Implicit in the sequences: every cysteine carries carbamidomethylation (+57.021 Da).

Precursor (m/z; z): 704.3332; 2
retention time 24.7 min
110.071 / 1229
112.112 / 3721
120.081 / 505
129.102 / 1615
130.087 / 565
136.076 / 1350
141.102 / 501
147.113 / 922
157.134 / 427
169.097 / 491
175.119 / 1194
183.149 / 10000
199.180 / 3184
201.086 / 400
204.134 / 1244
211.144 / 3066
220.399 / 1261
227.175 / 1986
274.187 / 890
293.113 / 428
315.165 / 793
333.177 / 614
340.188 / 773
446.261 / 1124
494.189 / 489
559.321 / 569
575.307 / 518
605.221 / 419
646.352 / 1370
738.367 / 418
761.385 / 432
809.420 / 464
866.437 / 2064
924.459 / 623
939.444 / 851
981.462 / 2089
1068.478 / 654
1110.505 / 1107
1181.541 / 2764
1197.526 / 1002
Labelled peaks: 147.113 = y1 | 204.134 = y2 | 333.177 = y3 | 446.261 = y4 | 575.307 = y5 | 738.367 = y6 | 939.444 = y8 | 1068.478 = y9 | 1197.526 = y10 | 211.144 = b2 | 340.188 = b3 | 129.102 = y1-H2O | 130.087 = y1-NH3 | 315.165 = y3-H2O | 183.149 = a2 | 293.113 = int(YE) | 494.189 = int(ESNY) | 136.076 = Imm-Y
Call: (+26)-ALEESNYELEGK [85%]
PTMs: an acetaldehyde adduct on the N-terminus
Theoretical neutral mass: 1406.6565 Da
Error: -3.3 ppm
Matched intensity: 49%
Bond coverage: 9 of 11
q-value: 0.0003
Protein match: Keratin, type I cytoskeletal 10 (KRT10, P13645)
Protein positions: 166-177
Taxon: Homo sapiens
Residues the ladder does not order: A1-L2, S5-N6

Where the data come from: Organism(s): Plasmodium falciparum 3D7. Experimental condition: material: asexual blood-stage parasites (saponin-isolated); genotype: PfCullin-2-cDDHA knock-in (HA-tagged); treatment: bait PfCullin-2-HA; extract: anti-HA immunoprecipitate. The digest was prepared with trypsin. Tandem mass spectra were obtained on Q Exactive HF by means of HCD fragmentation.